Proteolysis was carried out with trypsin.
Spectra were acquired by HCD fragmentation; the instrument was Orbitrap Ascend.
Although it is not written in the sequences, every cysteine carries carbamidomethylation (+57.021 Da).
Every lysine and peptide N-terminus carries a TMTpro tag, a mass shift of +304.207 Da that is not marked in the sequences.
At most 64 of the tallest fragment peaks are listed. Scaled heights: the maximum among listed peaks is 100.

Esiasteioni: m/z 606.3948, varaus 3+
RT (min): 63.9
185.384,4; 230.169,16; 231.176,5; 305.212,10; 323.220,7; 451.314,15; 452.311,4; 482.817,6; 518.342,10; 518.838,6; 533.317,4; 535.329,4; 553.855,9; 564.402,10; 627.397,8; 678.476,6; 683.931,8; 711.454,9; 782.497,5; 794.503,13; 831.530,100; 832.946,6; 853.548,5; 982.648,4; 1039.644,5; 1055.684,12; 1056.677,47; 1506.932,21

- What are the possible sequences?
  {"GKGLAAFLK": "99%"}

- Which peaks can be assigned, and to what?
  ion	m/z
tag ion	305.212
y1	451.314
b4^2	482.817
b5^2	518.342
b6^2	553.855
y2	564.402
b7^2	627.397
b8^2	683.931
y3	711.454
y4	782.497
y5	853.548

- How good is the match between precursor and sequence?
  Theoretical m/z 606.3992; mass error -7.2 ppm.

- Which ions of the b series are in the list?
  b4, b5, b6, b7 and b8.

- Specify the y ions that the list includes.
  y1, y2, y3, y4 and y5.

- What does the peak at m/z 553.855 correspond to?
  The peak at m/z 553.855 belongs to b6^2, i.e. the first 6 residues (GKGLAA), charge 2+.